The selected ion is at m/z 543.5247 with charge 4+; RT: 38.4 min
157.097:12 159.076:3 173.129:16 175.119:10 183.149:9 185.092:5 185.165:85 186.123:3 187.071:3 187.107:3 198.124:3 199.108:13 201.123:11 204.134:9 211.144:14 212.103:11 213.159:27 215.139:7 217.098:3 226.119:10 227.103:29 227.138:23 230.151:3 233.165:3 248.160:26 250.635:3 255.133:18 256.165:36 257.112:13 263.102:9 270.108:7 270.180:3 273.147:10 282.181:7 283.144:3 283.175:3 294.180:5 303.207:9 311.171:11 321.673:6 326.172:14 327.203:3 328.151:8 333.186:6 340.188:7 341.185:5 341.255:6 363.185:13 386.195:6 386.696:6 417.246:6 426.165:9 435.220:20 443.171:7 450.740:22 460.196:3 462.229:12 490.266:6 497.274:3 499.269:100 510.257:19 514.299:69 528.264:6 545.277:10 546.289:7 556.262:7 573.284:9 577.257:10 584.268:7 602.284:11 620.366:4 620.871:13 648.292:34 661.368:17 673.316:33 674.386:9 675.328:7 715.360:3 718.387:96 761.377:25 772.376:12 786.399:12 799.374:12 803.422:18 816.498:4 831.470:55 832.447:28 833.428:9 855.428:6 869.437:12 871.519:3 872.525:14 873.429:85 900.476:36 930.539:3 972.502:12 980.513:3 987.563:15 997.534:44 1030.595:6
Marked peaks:
  226.119 b2-NH3
  333.186 y8³⁺
  443.171 b4-NH3
  450.740 y7²⁺
  460.196 b4
  490.266 y8-H2O²⁺
  499.269 y8²⁺
  556.262 b5-NH3
  573.284 b5
  674.386 y5
  786.399 y6-NH3
  799.374 b7
  803.422 y6
  900.476 y7
  980.513 y8-NH3
  997.534 y8
Candidates, best first:
#1 (+57.02)-GKC(+57.02)GLPEIFDPPEELERK - 0.35
Neutral mass: 2170.070 Da

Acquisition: The biological source of the sample is Homo sapiens. Recorded for this sample: strain: HEK293T; material: cells; treatment: paclitaxel (mitotic arrest); time: mitosis; medium: DMEM with 10% fetal bovine serum; extract: anti-FLAG immunoprecipitation, in-gel digest. Proteolysis was carried out with trypsin. Peptides were fragmented with HCD and the spectra were recorded on Q Exactive HF.